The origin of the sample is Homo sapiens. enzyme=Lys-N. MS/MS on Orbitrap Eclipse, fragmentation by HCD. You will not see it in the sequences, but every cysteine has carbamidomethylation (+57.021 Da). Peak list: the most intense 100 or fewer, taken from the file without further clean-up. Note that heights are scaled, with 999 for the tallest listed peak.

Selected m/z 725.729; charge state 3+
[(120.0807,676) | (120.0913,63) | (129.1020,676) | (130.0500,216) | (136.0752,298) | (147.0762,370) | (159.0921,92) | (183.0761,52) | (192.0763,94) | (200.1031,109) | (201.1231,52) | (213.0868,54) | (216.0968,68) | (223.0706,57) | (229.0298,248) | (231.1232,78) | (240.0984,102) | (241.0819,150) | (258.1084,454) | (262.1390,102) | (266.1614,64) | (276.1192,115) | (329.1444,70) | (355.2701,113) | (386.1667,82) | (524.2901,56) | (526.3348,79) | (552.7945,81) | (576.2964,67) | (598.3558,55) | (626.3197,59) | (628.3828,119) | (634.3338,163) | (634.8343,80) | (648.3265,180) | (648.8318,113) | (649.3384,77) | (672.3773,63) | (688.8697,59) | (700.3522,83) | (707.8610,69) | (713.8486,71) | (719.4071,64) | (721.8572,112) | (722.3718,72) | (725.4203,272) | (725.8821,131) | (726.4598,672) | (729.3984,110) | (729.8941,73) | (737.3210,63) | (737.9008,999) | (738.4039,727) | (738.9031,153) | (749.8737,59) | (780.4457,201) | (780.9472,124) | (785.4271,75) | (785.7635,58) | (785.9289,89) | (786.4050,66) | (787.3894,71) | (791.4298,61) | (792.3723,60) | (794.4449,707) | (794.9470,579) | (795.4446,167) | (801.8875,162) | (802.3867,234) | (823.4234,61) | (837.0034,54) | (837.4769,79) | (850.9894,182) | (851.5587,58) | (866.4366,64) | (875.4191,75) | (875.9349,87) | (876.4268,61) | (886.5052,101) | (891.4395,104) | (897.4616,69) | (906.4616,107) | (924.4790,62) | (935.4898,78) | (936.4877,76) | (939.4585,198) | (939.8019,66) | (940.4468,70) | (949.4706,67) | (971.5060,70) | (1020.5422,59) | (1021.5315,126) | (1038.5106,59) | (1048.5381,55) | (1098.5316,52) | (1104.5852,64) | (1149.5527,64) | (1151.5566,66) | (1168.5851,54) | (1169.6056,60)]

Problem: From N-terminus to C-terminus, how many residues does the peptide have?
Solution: 21 amino acid residues.

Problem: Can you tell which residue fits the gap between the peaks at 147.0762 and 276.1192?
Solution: The residue mass of glutamate (E) is 129.0426, which matches the gap of 129.0430.

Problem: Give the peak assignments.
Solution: 147.0762 = y1; 276.1192 = y2; 526.3348 = b6; 851.5587 = b9; 737.9008 = b15 2+; 794.4449 = b16 2+; 850.9894 = b17 2+; 886.5052 = b18 2+; 130.0500 = y1-NH3; 258.1084 = y2-H2O; 386.1667 = y3-H2O; 866.4366 = y16-NH3 2+; 729.3984 = b15-NH3 2+; 785.4271 = b16-H2O 2+; 785.9289 = b16-NH3 2+; 329.1444 = AQE internal; 729.8941 = b15-NH3 2+ isotope; 738.4039 = b15 2+ isotope; 738.9031 = b15 2+ 2nd isotope; 794.9470 = b16 2+ isotope; 795.4446 = b16 2+ 2nd isotope

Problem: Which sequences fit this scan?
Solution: KGLGAVILVHAENGDLIAQEQ
P(correct): 99%
Next best: none

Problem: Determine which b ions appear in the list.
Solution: b6, b9, b15, b16, b17 and b18.